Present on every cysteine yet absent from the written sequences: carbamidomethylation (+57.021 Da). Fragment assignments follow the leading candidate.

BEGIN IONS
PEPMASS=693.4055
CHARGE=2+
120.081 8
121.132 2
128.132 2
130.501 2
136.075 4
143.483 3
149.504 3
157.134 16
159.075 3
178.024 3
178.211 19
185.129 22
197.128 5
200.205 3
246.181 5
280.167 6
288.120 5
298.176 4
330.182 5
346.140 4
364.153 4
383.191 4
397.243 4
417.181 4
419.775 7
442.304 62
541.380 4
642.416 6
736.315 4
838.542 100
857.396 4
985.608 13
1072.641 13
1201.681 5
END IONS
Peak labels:
246.18 y2+ +VK
442.30 y4+ +PV
642.42 y6+ +TV
838.54 y8+ +PV
419.78 y8++
985.61 y9+ +F
1072.64 y10+ +S
1201.68 y11+ +E
185.13 b2+ +IA
383.19 b4-H2O+
157.13 a2+
197.13 internal PV
280.17 internal PVT-H2O
288.12 internal AES
298.18 internal PVT
346.14 internal ESF-H2O
364.15 internal ESF
397.24 internal PVTV
120.08 immonium F
Putative peptide: IAESFPVTVPVVK (high)
Modifications: none | Molecular formula: C66H108N14O18 | Calculated mass: 1384.7966 Da | Matched intensity: 82% | Cleavages seen: 7 of 12 | From protein: Uncharacterized protein LOC113503515 (LOC113503515, A0A7E5WKM9) | Location: 128-140 | Taxon: Trichoplusia ni | Observed mass: 1384.796 Da

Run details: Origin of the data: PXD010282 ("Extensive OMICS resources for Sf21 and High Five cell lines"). Species listed for the study: Spodoptera frugiperda and Trichoplusia ni. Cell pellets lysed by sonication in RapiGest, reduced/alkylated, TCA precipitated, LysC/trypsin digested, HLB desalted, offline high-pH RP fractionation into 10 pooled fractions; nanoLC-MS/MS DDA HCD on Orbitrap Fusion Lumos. Conditions of this sample: strain: High Five; material: cells; extract: tryptic peptides, high pH reversed-phase prefractionated; method: MaxQuant Andromeda peak list, HCD FTMS. Protease used: trypsin. The software merged each recognised isotope cluster into one peak at charge 1.